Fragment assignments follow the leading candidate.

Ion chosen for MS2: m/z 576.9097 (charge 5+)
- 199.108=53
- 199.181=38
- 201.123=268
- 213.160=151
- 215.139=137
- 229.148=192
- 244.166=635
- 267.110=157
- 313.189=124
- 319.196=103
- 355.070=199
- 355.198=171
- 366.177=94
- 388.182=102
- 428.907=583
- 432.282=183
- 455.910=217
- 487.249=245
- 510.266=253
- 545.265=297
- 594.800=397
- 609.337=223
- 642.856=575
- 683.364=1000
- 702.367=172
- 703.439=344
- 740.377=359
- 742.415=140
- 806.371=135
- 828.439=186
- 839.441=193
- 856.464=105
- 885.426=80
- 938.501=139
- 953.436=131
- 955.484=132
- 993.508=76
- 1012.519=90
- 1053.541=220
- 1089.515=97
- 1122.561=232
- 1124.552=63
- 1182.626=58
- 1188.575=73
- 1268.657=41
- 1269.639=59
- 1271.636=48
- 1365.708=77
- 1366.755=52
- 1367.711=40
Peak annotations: 244.166 (y2), 510.266 (y4), 609.337 (y5), 740.377 (y6), 839.441 (y7), 938.501 (y8), 1053.541 (y9), 1268.657 (y11), 1365.708 (y12), 683.364 (y12 2+), 455.910 (y12 3+), 487.249 (b4), 1089.515 (b9), 545.265 (b9 2+), 1188.575 (b10), 594.800 (b10 2+), 1367.711 (b24 2+), 355.198 (y3-H2O), 213.160 (VI internal), 215.139 (IT internal), 267.110 (HE internal), 313.189 (PSK internal), 366.177 (VHE internal)
First choice: KETQMKDLDVITIPSKDVVMVHEPK - confident
PTMs: none; Calculated mass: 2879.5137 Da; Precursor error: -0.5 ppm; Bond coverage: 13 of 24; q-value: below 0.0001; From protein: Kinesin-like protein KIF2A (Kif2a, P28740); Location: 235-259; Order not fixed by the main ion series: K1-Q4, M5-D9, I11-I13, S15-K16, H22-E23

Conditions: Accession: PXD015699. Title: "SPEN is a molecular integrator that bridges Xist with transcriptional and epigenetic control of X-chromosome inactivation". The sample was obtained from Mus musculus. The sample: material: nuclear extract; extract: GFP-trap immunoprecipitate. The proteins were cleaved with trypsin. The spectra come from Q Exactive HF-X, and fragmentation was by HCD.